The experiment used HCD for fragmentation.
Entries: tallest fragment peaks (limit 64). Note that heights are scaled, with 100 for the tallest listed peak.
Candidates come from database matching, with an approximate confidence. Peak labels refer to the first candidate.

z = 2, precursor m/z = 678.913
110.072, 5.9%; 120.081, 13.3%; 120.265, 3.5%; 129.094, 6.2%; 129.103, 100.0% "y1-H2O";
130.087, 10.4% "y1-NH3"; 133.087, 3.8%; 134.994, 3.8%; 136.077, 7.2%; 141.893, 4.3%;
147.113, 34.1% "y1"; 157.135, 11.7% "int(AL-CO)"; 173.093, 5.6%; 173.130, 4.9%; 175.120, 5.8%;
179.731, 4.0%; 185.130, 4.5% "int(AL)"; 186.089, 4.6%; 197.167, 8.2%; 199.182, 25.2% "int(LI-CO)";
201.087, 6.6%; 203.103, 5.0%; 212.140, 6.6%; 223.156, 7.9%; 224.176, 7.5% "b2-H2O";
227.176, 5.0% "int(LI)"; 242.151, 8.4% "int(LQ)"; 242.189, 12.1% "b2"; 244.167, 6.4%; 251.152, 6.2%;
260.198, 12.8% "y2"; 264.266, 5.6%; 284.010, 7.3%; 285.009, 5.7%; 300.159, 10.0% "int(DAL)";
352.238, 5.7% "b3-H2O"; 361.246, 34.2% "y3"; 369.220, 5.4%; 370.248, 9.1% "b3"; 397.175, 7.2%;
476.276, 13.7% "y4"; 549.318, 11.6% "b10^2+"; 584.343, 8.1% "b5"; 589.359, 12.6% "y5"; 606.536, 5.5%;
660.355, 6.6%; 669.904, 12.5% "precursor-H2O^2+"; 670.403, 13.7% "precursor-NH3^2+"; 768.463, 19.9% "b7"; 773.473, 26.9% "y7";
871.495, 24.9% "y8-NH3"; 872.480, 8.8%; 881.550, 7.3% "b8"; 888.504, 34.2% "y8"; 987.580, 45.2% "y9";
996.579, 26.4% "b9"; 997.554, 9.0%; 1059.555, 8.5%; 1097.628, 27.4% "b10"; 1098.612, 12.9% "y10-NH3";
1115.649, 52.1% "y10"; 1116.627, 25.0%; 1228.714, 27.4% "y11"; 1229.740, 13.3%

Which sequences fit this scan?
KLQVDALIDTIK
Probability: 0.99
Other contenders: none close

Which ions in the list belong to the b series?
b2, b3, b5, b7, b8, b9 and b10.

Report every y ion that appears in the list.
y1, y2, y3, y4, y5, y7, y8, y9, y10 and y11.

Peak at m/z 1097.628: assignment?
m/z 1097.628 is due to b10, that is, the first 10 residues (KLQVDALIDT), charge 1+.

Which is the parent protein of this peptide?
Unconventional myosin-XVIIIa (MYO18A, Q92614), residues 1026 to 1037.